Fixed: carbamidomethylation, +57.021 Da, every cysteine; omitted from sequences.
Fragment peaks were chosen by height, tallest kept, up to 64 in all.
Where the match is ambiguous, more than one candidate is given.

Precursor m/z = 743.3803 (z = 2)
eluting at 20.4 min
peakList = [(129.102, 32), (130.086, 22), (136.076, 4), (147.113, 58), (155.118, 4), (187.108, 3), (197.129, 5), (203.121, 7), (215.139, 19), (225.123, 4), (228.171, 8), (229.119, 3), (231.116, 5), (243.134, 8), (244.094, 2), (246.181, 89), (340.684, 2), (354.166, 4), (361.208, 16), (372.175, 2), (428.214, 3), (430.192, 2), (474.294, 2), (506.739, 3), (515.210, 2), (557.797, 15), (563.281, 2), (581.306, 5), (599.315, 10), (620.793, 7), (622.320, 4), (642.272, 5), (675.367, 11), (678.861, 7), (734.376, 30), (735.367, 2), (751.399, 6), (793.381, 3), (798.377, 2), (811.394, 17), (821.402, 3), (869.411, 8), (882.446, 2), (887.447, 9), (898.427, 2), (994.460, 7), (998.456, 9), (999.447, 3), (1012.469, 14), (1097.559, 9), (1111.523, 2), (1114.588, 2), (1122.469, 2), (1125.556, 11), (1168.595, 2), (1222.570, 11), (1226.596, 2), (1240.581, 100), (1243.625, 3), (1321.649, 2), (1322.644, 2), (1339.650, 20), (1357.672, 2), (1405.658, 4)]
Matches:
#1 EIEARPDSNIDVK (near certain)
Mods: none; Precursor mass error: -0.7 ppm; Explained intensity: 88%; Backbone bonds with an ion: 10 of 12; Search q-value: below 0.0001; Neutral mass: 1484.746 Da; Residues whose order the peaks leave open: A4-R5, P6-D7
Peak identities: 147.11 -> y1, 246.18 -> y2, 361.21 -> y3, 474.29 -> y4, 675.37 -> y6, 887.45 -> y8, 1114.59 -> y10, 557.80 -> y10^2, 1243.63 -> y11, 622.32 -> y11^2, 678.86 -> y12^2, 243.13 -> b2, 372.18 -> b3, 599.32 -> b5, 811.39 -> b7, 898.43 -> b8, 1012.47 -> b9, 506.74 -> b9^2, 1125.56 -> b10, 563.28 -> b10^2, 1240.58 -> b11, 620.79 -> b11^2, 1339.65 -> b12, 129.10 -> y1-H2O, 130.09 -> y1-NH3, 228.17 -> y2-H2O, 1097.56 -> y10-NH3, 1226.60 -> y11-NH3, 225.12 -> b2-H2O, 354.17 -> b3-H2O, 581.31 -> b5-H2O, 793.38 -> b7-H2O, 994.46 -> b9-H2O, 1222.57 -> b11-H2O, 1321.65 -> b12-H2O, 215.14 -> a2, 734.38 -> parent-H2O^2, 229.12 -> int ID, 430.19 -> int DSNI, 642.27 -> int PDSNID, 1322.64 -> b12-H2O iso1

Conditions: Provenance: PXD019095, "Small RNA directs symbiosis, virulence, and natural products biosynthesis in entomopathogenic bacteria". The sample was taken from Photorhabdus laumondii. Digestion protease: trypsin. Instrument: Q Exactive.